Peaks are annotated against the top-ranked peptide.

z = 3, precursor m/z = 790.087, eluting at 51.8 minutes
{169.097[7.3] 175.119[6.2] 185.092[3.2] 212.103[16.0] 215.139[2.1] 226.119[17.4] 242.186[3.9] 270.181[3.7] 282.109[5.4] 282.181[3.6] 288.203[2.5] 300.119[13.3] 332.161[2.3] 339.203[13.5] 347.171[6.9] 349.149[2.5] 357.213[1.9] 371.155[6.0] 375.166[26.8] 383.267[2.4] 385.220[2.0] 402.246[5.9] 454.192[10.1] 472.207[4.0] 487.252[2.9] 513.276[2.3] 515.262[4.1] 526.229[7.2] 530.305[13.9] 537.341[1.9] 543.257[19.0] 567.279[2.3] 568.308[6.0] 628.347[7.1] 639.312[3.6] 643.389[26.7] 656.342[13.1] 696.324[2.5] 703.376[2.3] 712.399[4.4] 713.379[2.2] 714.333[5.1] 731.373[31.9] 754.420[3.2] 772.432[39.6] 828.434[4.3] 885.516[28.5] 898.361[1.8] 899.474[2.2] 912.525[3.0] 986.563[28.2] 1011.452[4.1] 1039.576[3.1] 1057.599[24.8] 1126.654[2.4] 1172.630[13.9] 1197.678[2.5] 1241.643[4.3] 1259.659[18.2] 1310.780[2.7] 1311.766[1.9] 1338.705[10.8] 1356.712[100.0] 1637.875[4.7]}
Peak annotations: y1 +R 175.119; y2 +L 288.203; y3 +N 402.246; y4 +Q 530.305; y5 +I 643.389; y6 +E 772.432; y7 +L 885.516; y8 +T 986.563; y9 +A 1057.599; y10 +D 1172.630; y11 +S 1259.659; y12 +P 1356.712; y15 +PAI 1637.875; b3 +(+57.02)-VSL 357.213; b5 +PN 568.308; b6 +Y 731.373; y3-NH3 385.220; y4-NH3 513.276; y6-H2O 754.420; y11-H2O 1241.643; y12-H2O 1338.705; b2-H2O 226.119; b3-H2O 339.203; a6 703.376; internal PA 169.097; internal PS 185.092; internal PN 212.103; internal TL 215.139; internal PSD-H2O 282.109; internal PAI 282.181; internal PSD 300.119; internal YPA 332.161; internal PSDA 371.155; internal PNY 375.166; internal PSDAT 472.207; internal PNYPA 543.257; internal PNYPAI 656.342
Putative peptide: (+57.02)-VSLPNYPAIPSDATLEIQNLR 70%

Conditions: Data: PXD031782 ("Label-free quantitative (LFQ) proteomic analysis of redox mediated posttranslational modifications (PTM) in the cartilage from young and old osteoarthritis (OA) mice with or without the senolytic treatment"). Origin (species): Mus musculus. The study asks whether intra-articular senolytic treatment (UBX0101, a p53/MDM2 interaction inhibitor) changes oxidative post-translational modifications (advanced glycation and lipoxidation end products) and protein abundance in knee joint cartilage of young and aged mice with surgically induced osteoarthritis. Young (10 week) and aged (19 month) male mice received anterior cruciate ligament transection and then vehicle or UBX0101 injections, and cartilage proteins were analysed by label-free proteomics. Sample details: strain: C57BL/6; material: knee joint cartilage; health: osteoarthritis (anterior cruciate ligament transection). The proteins underwent trypsin digestion. The spectra were recorded on Q Exactive HF.